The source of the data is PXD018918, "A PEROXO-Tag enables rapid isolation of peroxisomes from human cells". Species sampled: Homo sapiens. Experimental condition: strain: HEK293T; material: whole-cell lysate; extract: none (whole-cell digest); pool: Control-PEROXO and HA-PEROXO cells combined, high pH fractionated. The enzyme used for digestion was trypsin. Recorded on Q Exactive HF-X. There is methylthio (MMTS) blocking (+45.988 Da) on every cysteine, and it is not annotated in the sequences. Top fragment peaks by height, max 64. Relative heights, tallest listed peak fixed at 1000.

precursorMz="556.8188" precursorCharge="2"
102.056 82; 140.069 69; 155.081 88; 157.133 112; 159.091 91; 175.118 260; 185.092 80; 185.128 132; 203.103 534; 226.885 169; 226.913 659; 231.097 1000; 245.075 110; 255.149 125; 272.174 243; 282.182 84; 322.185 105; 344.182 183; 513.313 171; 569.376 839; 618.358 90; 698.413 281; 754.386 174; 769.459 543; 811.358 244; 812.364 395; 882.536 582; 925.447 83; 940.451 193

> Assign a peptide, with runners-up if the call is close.
  TELAEPIAIR (confidence 0.99)

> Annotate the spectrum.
{"Imm-E": 102.056, "LA-CO internal": 157.133, "y1+": 175.118, "LA internal": 185.128, "a2+": 203.103, "b2+": 231.097, "PIA internal": 282.182, "b3+": 344.182, "y5+": 569.376, "y6+": 698.413, "b7+": 754.386, "y7+": 769.459, "y8+": 882.536}

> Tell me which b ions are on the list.
b2, b3 and b7.

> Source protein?
Bifunctional glutamate/proline--tRNA ligase (EPRS1, P07814), residues 1110 to 1119.

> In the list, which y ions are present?
y1, y5, y6, y7 and y8.